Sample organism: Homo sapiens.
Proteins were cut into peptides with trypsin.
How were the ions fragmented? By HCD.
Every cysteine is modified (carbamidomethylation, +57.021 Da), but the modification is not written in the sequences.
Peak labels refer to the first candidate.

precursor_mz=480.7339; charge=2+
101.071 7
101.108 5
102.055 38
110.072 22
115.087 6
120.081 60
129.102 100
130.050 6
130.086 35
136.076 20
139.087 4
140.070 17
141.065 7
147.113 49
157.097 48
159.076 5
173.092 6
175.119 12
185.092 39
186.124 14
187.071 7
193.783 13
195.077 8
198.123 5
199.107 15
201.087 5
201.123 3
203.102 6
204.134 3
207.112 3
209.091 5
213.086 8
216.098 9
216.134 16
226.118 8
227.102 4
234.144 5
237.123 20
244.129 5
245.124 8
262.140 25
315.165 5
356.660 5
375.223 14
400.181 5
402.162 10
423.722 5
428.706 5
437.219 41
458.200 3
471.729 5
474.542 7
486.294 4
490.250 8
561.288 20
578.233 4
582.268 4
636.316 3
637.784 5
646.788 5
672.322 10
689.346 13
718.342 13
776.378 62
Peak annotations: 147.113: y1 | 262.140: y2 | 375.223: y3 | 490.250: y4 | 561.288: y5 | 689.346: y6 | 776.378: y7 | 437.219: y8^2+ | 185.092: b2 | 400.181: b4 | 129.102: y1-H2O | 130.086: y1-NH3 | 672.322: y6-NH3 | 428.706: y8-NH3^2+ | 157.097: a2 | 244.129: a3 | 471.729: precursor-H2O^2+ | 159.076: internal AD-CO | 187.071: internal AD | 216.098: internal SQ | 402.162: internal SQAD | 101.071: immonium Q | 101.108: immonium K
Proposed peptide: SPSQADIN[+0.9840]K (confident, 99%)
Molecular formula: C39H65N11O17 | Monoisotopic mass: 959.4560 Da | Cleavages seen: 8 of 8 | Source protein: Apolipoprotein B-100 (APOB, P04114) | Residues: 568-576 | Species: Homo sapiens